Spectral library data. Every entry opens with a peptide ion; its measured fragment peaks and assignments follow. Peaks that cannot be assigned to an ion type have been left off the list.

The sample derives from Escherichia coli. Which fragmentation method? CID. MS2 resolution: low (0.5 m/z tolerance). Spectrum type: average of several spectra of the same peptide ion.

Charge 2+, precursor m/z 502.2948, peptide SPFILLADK
185.10	9	b2
245.20	3	y2-NH3
314.20	7	b3-H2O
332.10	27	b3
410.20	25	y7^2
417.20	10	a4
427.30	5	b4-H2O
445.10	22	b4
446.20	41	y4
447.30	8	y4 13C
458.90	61	y8^2
493.50	22	p-H2O^2
540.20	5	b5-H2O
542.20	2	y5-NH3
558.20	22	b5
559.30	100	y5
560.30	22	y5 13C
671.20	11	b6
672.30	48	y6
724.50	4	b7-H2O
742.30	6	b7
819.30	64	y7
820.30	21	y7 13C
857.40	6	b8
Estimated probability: 0.99

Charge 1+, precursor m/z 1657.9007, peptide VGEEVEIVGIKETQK
633.40	22	y5
634.30	2	y5 13C
738.30	9	b7-H2O
756.50	20	b7
785.30	24	y7-H2O
803.40	53	y7
855.50	29	b8
856.40	7	b8 13C
884.30	11	a9 or y8-H2O
894.50	14	b9-H2O
895.40	4	b9-H2O 13C
902.50	19	y8
912.40	26	b9
997.60	11	y9-H2O or a10
1015.50	31	y9
1025.50	34	b10
1264.70	29	b12-H2O
1265.60	20	b12-H2O 13C
1282.40	42	b12
1354.60	10	y12-H2O
1383.70	28	b13
1384.60	22	b13 13C
1493.70	9	b14-H2O
1501.80	9	y13
1512.00	62	b14
1639.80	100	p-H2O
Estimated probability: 0.99

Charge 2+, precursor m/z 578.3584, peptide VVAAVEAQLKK
171.10	4	a2
199.10	6	b2
242.20	4	a3
270.10	9	b3
275.20	4	y2
341.20	14	b4
388.40	2	y3
440.20	6	b5
441.10	2	b5 13C
443.70	11	y8^2
479.40	100	y9^2
516.30	7	y4
517.30	2	y4 13C
529.00	22	y10^2
587.40	7	y5
640.30	3	b7
716.40	42	y6
717.50	14	y6 13C
768.40	5	b8
798.40	3	y7-NH3
815.50	35	y7
816.50	14	y7 13C
881.40	12	b9
882.40	5	b9 13C
886.60	19	y8
887.60	11	y8 13C
957.50	54	y9
958.50	29	y9 13C
Estimated probability: 0.99